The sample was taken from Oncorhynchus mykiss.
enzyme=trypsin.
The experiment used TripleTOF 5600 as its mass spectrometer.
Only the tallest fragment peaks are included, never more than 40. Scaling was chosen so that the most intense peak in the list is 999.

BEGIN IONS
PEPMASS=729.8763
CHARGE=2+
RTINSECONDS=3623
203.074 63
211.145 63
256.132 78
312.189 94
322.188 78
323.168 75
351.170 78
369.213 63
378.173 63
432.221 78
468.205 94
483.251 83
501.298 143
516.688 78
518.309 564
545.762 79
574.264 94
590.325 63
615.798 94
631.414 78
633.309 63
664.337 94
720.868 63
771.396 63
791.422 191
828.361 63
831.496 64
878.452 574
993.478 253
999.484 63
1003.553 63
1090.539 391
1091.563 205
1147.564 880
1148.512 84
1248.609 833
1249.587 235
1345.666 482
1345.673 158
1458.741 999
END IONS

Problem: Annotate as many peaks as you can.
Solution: 322.188 y(2) +FR; 518.309 y(4) +PV; 791.422 y(6) +C(+57.02)I; 878.452 y(7) +S; 993.478 y(8) +D; 1090.539 y(9) +P; 545.762 y(9)^2+; 1147.564 y(10) +G; 1248.609 y(11) +T; 1345.666 y(12) +P; 211.145 b(2) +LP; 312.189 b(3) +T; 369.213 b(4) +G; 828.361 b(8); 615.798 y(11)-18^2+; 664.337 y(12)-18^2+; 720.868 parent-18^2+; 1458.741 parent

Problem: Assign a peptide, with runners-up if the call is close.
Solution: LPTGPDSC(+57.02)IPVFR - very high, 99%

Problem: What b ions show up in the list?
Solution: b2, b3, b4 and b8.